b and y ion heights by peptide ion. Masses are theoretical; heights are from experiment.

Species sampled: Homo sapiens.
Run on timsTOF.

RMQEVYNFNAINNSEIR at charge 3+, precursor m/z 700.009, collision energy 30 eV
461.216 (100%) = b7++
627.290 (88%) = b10++
732.363 (83%) = y6
534.750 (78%) = b8++
589.302 (74%) = y10++
916.485 (73%) = y8
845.448 (70%) = y7
727.855 (64%) = y12++
591.772 (49%) = b9++
1030.528 (47%) = y9
423.227 (46%) = y7++
504.278 (46%) = y4
515.767 (45%) = y9++
921.425 (45%) = b7
807.382 (43%) = b6
404.195 (40%) = b6++
458.746 (39%) = y8++
1068.493 (37%) = b8
644.318 (32%) = b5
1177.596 (30%) = y10
618.321 (28%) = y5
1182.536 (27%) = b9
683.832 (26%) = b11++
1253.573 (26%) = b10
841.391 (22%) = b14++
1291.639 (22%) = y11
545.250 (21%) = b4
288.203 (15%) = y2
646.323 (14%) = y11++

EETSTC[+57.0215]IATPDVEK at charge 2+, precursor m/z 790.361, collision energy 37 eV
587.304 (100%) = y5
759.388 (51%) = y7
276.155 (45%) = y2
548.220 (37%) = b5
688.351 (33%) = y6
360.140 (28%) = b3
892.372 (28%) = b8
1321.630 (28%) = y12
708.250 (27%) = b6
259.092 (23%) = b2
821.335 (23%) = b7
993.419 (21%) = b9
1205.499 (20%) = b11
490.251 (19%) = y4
872.472 (19%) = y8
1032.503 (18%) = y9
447.172 (17%) = b4
1220.583 (17%) = y11
1133.551 (14%) = y10

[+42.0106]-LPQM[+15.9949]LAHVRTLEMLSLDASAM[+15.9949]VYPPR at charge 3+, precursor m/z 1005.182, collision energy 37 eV
1007.498 (100%) = y9
1241.629 (82%) = b22++
659.869 (78%) = b11++
1371.687 (76%) = b24++
849.429 (73%) = y7
718.366 (72%) = y13++
936.461 (41%) = y8
789.910 (39%) = b13++
1205.646 (37%) = b10
948.497 (25%) = b8
1435.725 (19%) = y13

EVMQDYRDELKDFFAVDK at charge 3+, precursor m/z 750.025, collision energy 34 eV
880.928 (100%) = y14++
944.957 (89%) = y15++
835.380 (83%) = b13++
432.245 (72%) = y4
262.140 (70%) = y2
603.244 (65%) = b5
485.256 (61%) = y8++
606.319 (53%) = y10++
461.708 (52%) = b7++
761.846 (51%) = b12++
488.217 (49%) = b4
541.798 (48%) = y9++
579.314 (46%) = y5
969.504 (46%) = y8
823.415 (45%) = y13++
1010.478 (44%) = y16++
944.433 (43%) = b15++
1279.562 (43%) = b10
1051.480 (37%) = b17++
1082.588 (35%) = y9
1166.478 (32%) = b9
361.208 (30%) = y3
726.382 (29%) = y6
993.967 (26%) = b16++
766.308 (25%) = b6
908.914 (25%) = b14++
922.409 (23%) = b7
841.409 (18%) = y7
360.159 (15%) = b3

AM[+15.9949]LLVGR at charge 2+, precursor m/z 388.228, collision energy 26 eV
444.293 (100%) = y4
331.209 (77%) = y3
232.140 (9%) = y2
445.248 (8%) = b4
332.164 (8%) = b3
544.316 (4%) = b5

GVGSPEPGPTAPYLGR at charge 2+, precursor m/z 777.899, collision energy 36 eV
527.246 (100%) = b6
214.119 (99%) = b3
777.425 (99%) = y7
1028.552 (78%) = y10
398.203 (70%) = b5
778.373 (66%) = b9
879.421 (65%) = b10
950.458 (54%) = b11
681.320 (53%) = b8
1254.648 (50%) = y12
605.341 (48%) = y5
301.151 (47%) = b4
676.378 (45%) = y6
1157.595 (41%) = y11
874.478 (39%) = y8
1398.701 (38%) = y14
1380.679 (35%) = b15
931.500 (29%) = y9
1323.658 (29%) = b14
232.140 (27%) = y2

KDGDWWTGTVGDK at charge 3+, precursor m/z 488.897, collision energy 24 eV
394.672 (100%) = b6++
576.299 (93%) = y6
889.384 (76%) = b7
445.196 (75%) = b7++
519.277 (74%) = y5
668.794 (72%) = y12++
262.140 (62%) = y2
602.257 (55%) = b5
432.217 (53%) = y8++
659.789 (52%) = b12++
319.161 (44%) = y3
602.275 (43%) = b11++
416.178 (42%) = b4
863.426 (41%) = y8
418.230 (38%) = y4
788.336 (35%) = b6
946.405 (29%) = b8
1047.453 (25%) = b9
677.346 (15%) = y7

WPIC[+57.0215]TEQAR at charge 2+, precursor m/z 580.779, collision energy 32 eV
764.336 (100%) = y6
877.420 (40%) = y7
246.156 (22%) = y2
374.215 (22%) = y3
604.305 (14%) = y5
787.344 (14%) = b6
503.257 (12%) = y4
284.139 (11%) = b2
658.302 (10%) = b5
397.223 (9%) = b3
974.472 (7%) = y8
557.254 (6%) = b4

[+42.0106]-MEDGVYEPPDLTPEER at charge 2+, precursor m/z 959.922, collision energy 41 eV
574.218 (100%) = b5
737.281 (80%) = b6
530.257 (76%) = y4
475.149 (75%) = b4
866.324 (46%) = b7
1345.627 (43%) = y11
1053.521 (39%) = y9
1501.717 (37%) = y13
1182.564 (27%) = y10

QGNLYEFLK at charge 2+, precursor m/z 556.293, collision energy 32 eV
300.130 (100%) = b3
699.371 (90%) = y5
536.308 (66%) = y4
812.455 (64%) = y6
260.197 (57%) = y2
926.498 (49%) = y7
983.520 (43%) = y8
407.265 (41%) = y3

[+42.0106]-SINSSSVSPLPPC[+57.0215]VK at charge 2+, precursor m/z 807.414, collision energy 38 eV
996.555 (100%) = y9
1083.587 (61%) = y10
618.273 (51%) = b6
531.241 (46%) = b5
357.177 (29%) = b3